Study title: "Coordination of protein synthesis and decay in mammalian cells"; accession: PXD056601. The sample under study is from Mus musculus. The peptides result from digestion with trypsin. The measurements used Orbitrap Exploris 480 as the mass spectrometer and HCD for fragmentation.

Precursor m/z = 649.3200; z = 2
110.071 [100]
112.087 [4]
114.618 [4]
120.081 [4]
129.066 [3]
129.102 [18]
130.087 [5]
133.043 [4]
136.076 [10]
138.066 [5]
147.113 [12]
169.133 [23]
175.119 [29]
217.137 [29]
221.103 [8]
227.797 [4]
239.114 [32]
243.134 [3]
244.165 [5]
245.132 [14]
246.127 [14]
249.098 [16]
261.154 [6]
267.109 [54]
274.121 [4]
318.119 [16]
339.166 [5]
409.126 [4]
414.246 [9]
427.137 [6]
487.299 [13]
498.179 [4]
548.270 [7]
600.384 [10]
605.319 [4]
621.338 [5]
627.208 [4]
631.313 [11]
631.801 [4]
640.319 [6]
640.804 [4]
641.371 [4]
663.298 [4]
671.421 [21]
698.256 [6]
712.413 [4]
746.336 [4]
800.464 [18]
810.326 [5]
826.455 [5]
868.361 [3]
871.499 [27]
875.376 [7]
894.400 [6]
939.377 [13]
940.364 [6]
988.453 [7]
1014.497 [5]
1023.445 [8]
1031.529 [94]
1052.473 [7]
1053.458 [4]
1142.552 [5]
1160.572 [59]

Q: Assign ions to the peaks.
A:
175.119,y1+
487.299,y5+
600.384,y6+
671.421,y7+
800.464,y8+
871.499,y9+
1031.529,y10+
1160.572,y11+
267.109,b2+
427.137,b3+
498.179,b4+
698.256,b6+
868.361,b8+
1052.473,b10+
1014.497,y10-NH3+
1142.552,y11-H2O+
249.098,b2-H2O+
409.126,b3-H2O+
239.114,a2+
640.319,parent-H2O++
640.804,parent-NH3++
129.066,internal-GA
110.071,imm(H)
112.087,imm(R-NH3)
133.043,imm(C(cam))

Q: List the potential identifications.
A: HEC(cam)AEALGAIAR
Conf.: 99%
Competing matches: none close

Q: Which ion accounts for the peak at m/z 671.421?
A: The annotation at m/z 671.421 is y7+, which stands for the last 7 residues (ALGAIAR), charge 1+.

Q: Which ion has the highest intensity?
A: Peak m/z 110.071 -> imm(H): the immonium ion of histidine.

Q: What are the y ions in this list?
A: y1, y5, y6, y7, y8, y9, y10 and y11.

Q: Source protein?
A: Deoxyhypusine hydroxylase (Dohh, Q99LN9), residues 241 to 252 (not unique: other genes encoding it, 1).